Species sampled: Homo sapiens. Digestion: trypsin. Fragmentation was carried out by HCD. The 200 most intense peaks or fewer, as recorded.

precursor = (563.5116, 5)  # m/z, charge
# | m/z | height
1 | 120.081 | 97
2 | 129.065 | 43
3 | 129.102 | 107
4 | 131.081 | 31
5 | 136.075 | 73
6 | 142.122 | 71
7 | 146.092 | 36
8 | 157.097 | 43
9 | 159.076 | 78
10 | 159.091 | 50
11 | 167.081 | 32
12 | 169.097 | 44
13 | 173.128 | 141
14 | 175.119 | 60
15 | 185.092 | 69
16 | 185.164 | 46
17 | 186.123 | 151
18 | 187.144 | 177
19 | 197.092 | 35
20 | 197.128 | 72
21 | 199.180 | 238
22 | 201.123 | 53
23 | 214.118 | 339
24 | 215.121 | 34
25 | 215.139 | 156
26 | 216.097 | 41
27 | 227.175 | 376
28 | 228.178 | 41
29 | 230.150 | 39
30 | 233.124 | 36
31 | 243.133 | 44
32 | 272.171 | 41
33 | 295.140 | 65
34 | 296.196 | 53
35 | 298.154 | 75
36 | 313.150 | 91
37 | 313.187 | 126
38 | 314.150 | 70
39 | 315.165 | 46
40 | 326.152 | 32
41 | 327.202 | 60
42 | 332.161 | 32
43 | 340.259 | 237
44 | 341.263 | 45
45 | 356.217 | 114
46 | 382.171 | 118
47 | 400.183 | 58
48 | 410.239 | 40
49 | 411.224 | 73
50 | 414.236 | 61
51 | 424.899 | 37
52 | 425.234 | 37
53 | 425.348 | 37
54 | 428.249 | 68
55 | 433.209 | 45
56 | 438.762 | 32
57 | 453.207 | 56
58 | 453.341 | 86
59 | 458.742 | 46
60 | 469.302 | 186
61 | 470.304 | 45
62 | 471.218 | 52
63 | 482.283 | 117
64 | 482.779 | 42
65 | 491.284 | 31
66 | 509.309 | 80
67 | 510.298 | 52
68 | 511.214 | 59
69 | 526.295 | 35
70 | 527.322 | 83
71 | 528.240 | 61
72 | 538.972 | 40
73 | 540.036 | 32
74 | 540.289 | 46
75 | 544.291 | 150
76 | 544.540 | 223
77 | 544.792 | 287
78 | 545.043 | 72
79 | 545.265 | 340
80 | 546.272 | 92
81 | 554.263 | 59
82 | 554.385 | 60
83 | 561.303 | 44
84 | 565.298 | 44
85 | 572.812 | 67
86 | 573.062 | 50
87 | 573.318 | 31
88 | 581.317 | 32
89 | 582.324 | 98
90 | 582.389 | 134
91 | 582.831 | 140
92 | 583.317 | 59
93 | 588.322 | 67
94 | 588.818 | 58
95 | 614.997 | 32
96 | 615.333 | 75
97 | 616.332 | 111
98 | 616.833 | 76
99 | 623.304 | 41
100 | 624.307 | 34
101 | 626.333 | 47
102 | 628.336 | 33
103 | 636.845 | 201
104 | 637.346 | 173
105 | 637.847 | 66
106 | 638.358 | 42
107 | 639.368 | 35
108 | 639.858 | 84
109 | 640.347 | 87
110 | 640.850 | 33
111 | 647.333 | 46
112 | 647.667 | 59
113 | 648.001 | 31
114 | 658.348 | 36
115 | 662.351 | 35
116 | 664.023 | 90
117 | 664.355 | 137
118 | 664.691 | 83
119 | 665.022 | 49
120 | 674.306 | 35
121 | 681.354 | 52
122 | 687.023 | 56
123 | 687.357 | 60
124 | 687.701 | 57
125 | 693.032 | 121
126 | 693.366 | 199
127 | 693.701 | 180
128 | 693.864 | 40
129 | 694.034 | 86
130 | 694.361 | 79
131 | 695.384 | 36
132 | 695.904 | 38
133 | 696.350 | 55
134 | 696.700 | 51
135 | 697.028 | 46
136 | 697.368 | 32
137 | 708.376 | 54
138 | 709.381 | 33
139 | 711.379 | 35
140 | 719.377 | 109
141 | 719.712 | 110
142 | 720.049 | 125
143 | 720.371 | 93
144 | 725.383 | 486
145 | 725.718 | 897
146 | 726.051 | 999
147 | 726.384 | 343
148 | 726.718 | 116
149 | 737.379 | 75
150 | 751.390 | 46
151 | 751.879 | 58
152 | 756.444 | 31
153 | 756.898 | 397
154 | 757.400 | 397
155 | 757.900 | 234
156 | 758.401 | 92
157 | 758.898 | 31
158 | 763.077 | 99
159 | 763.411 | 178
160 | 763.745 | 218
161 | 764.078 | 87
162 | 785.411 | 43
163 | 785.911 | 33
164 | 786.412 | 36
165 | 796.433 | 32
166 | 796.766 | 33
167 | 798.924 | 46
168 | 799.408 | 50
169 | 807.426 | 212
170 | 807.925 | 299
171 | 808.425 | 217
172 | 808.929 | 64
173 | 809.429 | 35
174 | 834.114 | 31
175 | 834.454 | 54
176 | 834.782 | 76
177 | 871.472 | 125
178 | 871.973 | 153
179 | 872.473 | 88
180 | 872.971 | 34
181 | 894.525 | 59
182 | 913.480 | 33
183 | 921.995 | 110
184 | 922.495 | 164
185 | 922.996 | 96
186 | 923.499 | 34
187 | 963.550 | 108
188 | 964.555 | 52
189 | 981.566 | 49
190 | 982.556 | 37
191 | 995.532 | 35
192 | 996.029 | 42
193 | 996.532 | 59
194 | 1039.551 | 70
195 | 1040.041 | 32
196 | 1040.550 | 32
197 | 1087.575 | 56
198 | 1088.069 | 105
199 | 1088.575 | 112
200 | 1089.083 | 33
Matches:
1) LTVNVLPSFTKTPHDITIRTTTMAR (99%)
Modified residues: none | Chemical formula: C124H209N35O37S | Mass error: -1.9 ppm | Intensity explained: 48% | Bond coverage: 13 of 24 | Protein: Leucine-rich repeats and immunoglobulin-like domains protein 1 (LRIG1, Q96JA1) | Residues: 593-617 | Taxon: Homo sapiens | Measured neutral mass: 2812.522 Da
Fragment ions:
| m/z | ion |
|---|---|
| 120.081 | F immonium |
| 175.119 | y1 |
| 187.144 | a2 |
| 197.128 | b2-H2O |
| 215.139 | b2 |
| 296.196 | b3-H2O |
| 313.187 | internal VNV |
| 315.165 | internal TVN |
| 327.202 | internal NVL |
| 332.161 | y6-NH3 2+ |
| 410.239 | b4-H2O |
| 411.224 | b4-NH3 |
| 414.236 | internal TVNV |
| 428.249 | b4 |
| 433.209 | internal PSFT |
| 509.309 | b5-H2O |
| 510.298 | b5-NH3 |
| 527.322 | b5 |
| 561.303 | internal PSFTK |
| 581.317 | y15 3+ |
| 614.997 | y16 3+ |
| 662.351 | internal PSFTKT |
| 664.023 | y17 3+ |
| 664.355 | y17 3+ M+1 |
| 664.691 | y17 3+ M+2 |
| 665.022 | y17 3+ M+3 |
| 693.032 | y18 3+ |
| 693.366 | y18 3+ M+1 |
| 693.701 | y18 3+ M+2 |
| 694.034 | y18 3+ M+3 |
| 708.376 | y12 2+ |
| 725.383 | y19 3+ |
| 725.718 | y19 3+ M+1 |
| 726.051 | y19 3+ M+2 |
| 726.384 | y19 3+ M+3 |
| 756.898 | y13 2+ |
| 757.400 | y13 2+ M+1 |
| 757.900 | y13 2+ M+2 |
| 758.401 | y13 2+ M+3 |
| 763.077 | y20 3+ |
| 763.411 | y20 3+ M+1 |
| 763.745 | y20 3+ M+2 |
| 764.078 | y20 3+ M+3 |
| 807.426 | y14 2+ |
| 807.925 | y14 2+ M+1 |
| 808.425 | y14 2+ M+2 |
| 808.929 | y14 2+ M+3 |
| 834.114 | y22 3+ |
| 834.454 | y22 3+ M+1 |
| 834.782 | y22 3+ M+2 |
| 871.472 | y15 2+ |
| 871.973 | y15 2+ M+1 |
| 872.473 | y15 2+ M+2 |
| 872.971 | y15 2+ M+3 |
| 913.480 | y16-NH3 2+ |
| 921.995 | y16 2+ |
| 922.495 | y16 2+ M+1 |
| 922.996 | y16 2+ M+2 |
| 923.499 | y16 2+ M+3 |
| 995.532 | y17 2+ |
| 996.029 | y17 2+ M+1 |
| 996.532 | y17 2+ M+2 |
| 1087.575 | y19 2+ |
| 1088.069 | y19 2+ M+1 |
| 1088.575 | y19 2+ M+2 |
| 1089.083 | y19 2+ M+3 |